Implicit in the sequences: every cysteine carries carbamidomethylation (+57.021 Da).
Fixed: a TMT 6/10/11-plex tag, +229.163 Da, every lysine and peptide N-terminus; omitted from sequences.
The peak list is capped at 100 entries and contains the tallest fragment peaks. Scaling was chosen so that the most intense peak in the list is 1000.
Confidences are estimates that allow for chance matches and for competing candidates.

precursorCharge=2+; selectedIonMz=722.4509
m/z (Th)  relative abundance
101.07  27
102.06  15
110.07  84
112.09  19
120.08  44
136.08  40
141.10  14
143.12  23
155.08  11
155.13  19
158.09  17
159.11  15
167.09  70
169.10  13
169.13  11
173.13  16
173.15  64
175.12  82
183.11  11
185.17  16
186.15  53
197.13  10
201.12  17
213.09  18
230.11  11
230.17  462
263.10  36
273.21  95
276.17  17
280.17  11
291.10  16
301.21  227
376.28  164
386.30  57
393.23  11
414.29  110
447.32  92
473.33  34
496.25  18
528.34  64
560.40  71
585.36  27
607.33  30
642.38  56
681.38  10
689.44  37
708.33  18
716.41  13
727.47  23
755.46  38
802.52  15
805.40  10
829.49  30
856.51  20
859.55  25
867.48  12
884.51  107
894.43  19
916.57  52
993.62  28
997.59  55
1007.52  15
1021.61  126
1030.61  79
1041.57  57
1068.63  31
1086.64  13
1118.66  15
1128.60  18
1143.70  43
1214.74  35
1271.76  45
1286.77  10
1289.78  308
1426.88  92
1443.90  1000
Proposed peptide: AINGGLELAK
Conf.: confident, 99%
Alternatives: none found
Modifications: only the fixed ones | Elemental formula: C59[13C]8H116N14[15N]2O18 | Calculated mass: 1442.8863 Da | Bond coverage: 9 of 9 | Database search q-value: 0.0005 | Protein: Universal stress protein (H16_A2220, Q0K9K4) | Protein's organism: Cupriavidus necator | Order not shown by the fragments: none
Interpreted peaks: 1443.90 (p) | 230.17 (whole tag) | 301.21 (b1) | 376.28 (y1) | 414.29 (b2) | 884.51 (b7) | 273.21 (a1) | 447.32 (y2) | 1030.61 (y8) | 560.40 (y3) | 528.34 (b3) | 386.30 (a2) | 642.38 (b5) | 997.59 (b8) | 916.57 (y7) | 1143.70 (y9) | 755.46 (b6) | 689.44 (y4) | 1068.63 (b9) | 585.36 (b4) | 859.55 (y6) | 727.47 (a6) | 856.51 (a7) | 802.52 (y5) | 102.06 (Imm-E) | 867.48 (b7-NH3)

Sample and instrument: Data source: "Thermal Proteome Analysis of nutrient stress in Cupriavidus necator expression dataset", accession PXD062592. The specimen is from Cupriavidus necator H16. Recorded for this sample: strain: H16; material: cells. Proteolysis was carried out with trypsin. These spectra were measured on Q Exactive. Charge deconvolution was applied to those fragments whose charge was readable.